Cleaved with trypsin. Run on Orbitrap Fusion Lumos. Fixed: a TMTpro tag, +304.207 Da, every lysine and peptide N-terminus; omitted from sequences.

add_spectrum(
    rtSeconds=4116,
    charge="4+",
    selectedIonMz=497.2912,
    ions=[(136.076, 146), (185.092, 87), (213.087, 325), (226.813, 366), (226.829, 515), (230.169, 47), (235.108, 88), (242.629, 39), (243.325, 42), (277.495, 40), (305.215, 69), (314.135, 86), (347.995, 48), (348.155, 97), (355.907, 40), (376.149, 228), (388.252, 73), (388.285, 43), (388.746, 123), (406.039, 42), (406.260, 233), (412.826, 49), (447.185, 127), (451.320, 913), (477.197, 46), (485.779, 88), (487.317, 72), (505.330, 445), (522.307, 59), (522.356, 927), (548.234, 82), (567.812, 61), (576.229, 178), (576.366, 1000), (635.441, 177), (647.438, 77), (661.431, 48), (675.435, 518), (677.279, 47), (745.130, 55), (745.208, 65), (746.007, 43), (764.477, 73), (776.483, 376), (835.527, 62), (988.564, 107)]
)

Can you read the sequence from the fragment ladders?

Precursor record: m/z 497.2912 | charge 4+ | neutral mass 1985.136 Da.

Series: y; read from: C-terminus; start: water plus a proton (19.018):
y1 451.320: +432.302 = K(+304.21)
y2 522.356: +71.036 = A
y3 635.441: +113.085 = L/I
y4 764.477: +129.036 = E
y5 835.527: +71.050 = A
Spacing between the final y ion and MH+: 1150.62 = an unassigned stretch

Stepping through the b ions from the N-terminus, beginning from a proton (1.007):
b1 406.260: +405.253 = T with the terminal +304.21
b2 505.330: +99.070 = V
b3 576.366: +71.036 = A
b4 675.435: +99.069 = V
b5 776.483: +101.048 = T
b7 988.564: +212.081 = possibly D + P

Given the precursor mass, the b ion at 988.564 and the y ion at 835.527 break bonds that are 163.06 apart: Y

Sequence with mass gaps: TVAVT[212.081]YAELAK. L = Leu or Ile.

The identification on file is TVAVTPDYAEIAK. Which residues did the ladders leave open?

PD weighs 212.080, for the gap of 212.081.
The whole peptide comes to 1985.133 Da, against 1985.136 measured.

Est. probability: 0.99
Explained peaks:
| m/z | ion |
|---|---|
| 576.366 | b3+ |
| 522.356 | y2+ |
| 451.320 | y1+ |
| 675.435 | b4+ |
| 505.330 | b2+ |
| 776.483 | b5+ |
| 213.087 | internal-PD |
| 406.260 | b1+ |
| 376.149 | internal-PDY |
| 576.229 | internal-PDYAE |
| 635.441 | y3+ |
| 136.076 | immonium Y |
| 447.185 | internal-PDYA |
| 988.564 | b7+ |
| 235.108 | internal-YA |
| 185.092 | internal-PD-CO |
| 314.135 | internal-TPD |
| 647.438 | a4+ |
| 764.477 | y4+ |
| 487.317 | b2-H2O+ |
| 305.215 | tag ion |
| 835.527 | y5+ |
| 477.197 | internal-TPDY |